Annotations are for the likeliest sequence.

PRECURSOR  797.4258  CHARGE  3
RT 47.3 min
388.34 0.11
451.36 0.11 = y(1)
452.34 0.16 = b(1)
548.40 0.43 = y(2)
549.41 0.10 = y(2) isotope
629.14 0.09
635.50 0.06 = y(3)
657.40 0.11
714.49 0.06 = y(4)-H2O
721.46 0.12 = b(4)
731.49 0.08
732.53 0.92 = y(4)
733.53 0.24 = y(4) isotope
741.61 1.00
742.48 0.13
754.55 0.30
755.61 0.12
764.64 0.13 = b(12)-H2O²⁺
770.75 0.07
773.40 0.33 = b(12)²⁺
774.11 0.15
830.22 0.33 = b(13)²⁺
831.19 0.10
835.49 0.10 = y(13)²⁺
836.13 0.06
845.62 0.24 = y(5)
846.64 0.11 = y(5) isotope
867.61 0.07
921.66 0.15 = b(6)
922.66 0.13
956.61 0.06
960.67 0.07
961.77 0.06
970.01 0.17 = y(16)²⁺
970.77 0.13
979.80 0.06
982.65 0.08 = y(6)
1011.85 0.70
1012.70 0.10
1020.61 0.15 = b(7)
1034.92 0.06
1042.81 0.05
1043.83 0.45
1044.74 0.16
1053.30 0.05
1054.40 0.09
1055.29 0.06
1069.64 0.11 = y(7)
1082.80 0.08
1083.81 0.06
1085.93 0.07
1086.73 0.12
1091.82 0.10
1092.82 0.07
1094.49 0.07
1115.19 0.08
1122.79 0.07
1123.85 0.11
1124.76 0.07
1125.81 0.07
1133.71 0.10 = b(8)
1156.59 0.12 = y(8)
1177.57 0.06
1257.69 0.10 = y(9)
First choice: (itraq8)-M(ox)GPDTVVITSSDLPSPK(itraq8) plus a sodium ion in place of a proton (+21.982 Da), site not determined
Probability correct: 0.85
Other candidates: none close
Neutral mass: 2389.256 Da

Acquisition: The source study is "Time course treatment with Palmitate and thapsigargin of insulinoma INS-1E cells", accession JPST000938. organism=Rattus rattus. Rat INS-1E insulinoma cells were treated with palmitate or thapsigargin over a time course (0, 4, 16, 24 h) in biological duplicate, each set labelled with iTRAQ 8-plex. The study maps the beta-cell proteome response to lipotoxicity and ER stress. Peptides were generated by digestion with trypsin. Instrument: LTQ Orbitrap Velos, CID. Fragment tolerance: 0.5 m/z.